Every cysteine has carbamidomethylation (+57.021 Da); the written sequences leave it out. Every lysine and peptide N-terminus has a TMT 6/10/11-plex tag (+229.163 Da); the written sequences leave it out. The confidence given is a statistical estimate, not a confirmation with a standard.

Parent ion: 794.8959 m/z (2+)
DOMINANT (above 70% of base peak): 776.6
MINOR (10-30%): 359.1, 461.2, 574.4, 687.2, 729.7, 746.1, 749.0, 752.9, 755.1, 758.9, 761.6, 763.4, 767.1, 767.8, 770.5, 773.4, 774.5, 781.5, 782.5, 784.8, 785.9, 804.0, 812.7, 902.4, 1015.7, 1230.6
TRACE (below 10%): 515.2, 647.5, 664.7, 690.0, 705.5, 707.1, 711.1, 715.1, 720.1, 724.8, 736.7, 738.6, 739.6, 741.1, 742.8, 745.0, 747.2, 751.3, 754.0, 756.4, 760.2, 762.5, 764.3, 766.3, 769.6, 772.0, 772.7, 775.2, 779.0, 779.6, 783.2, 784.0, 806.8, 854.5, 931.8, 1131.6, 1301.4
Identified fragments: 359.1 (y3) | 687.2 (y5) | 902.4 (b6) | 1230.6 (b8) | 1301.4 (b9) | 756.4 (y6-H2O) | 746.1 (p-H3PO4^2) | 785.9 (p-H2O^2)
Interpretation: IEVDEST[+79.9663]FALR - moderate; alternatively IEVDES[+79.9663]TFALR - very low
Localization is not certain.

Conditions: In terms of species, the sample is from Saccharomyces cerevisiae. Recorded for this sample: run type: fraction series; method: TMT 2-plex, multinotch SPS-MS3, Orbitrap Fusion. The fragment scans are low resolution (about ±0.5 m/z).